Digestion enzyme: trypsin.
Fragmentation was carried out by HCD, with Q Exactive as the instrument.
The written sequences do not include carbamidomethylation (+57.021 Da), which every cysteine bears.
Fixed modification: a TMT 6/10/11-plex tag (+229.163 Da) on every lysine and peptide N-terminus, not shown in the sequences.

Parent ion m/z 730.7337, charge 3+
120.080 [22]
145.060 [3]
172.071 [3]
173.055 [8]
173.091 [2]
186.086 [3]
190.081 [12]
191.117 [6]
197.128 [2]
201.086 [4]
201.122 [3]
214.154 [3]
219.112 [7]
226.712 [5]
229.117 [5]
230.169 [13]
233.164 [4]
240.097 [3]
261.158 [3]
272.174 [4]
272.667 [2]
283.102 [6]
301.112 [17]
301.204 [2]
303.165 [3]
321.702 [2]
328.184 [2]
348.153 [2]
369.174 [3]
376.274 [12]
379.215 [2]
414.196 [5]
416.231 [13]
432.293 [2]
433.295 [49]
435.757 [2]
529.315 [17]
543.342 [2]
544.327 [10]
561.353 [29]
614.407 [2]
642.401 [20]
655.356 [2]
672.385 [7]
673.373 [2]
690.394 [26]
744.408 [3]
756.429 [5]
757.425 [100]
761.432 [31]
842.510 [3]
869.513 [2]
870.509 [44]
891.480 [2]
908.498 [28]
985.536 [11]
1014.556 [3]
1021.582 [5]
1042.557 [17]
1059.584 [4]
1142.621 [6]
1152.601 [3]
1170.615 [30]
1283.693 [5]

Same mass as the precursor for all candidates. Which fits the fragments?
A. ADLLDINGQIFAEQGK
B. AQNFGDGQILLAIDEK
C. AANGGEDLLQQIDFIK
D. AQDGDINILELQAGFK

A

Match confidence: fairly confident
Peak identities:
376.274 y1
433.295 y2
561.353 y3
690.394 y4
761.432 y5
908.498 y6
1021.582 y7
301.204 b1
416.231 b2
529.315 b3
642.401 b4
757.425 b5
870.509 b6
543.342 y3-H2O
544.327 y3-NH3
272.667 y3-NH3²⁺
672.385 y4-H2O
673.373 y4-NH3
744.408 y5-NH3
891.480 y6-NH3
1152.601 b9-NH3
614.407 a4
842.510 a6
172.071 internal NG
173.091 internal AE-CO
186.086 internal GQ
191.117 internal FA-CO
201.086 internal AE
201.122 internal DL-CO
219.112 internal FA
229.117 internal DL
233.164 internal IF-CO
261.158 internal IF
348.153 internal FAE
120.080 immonium F
230.169 whole tag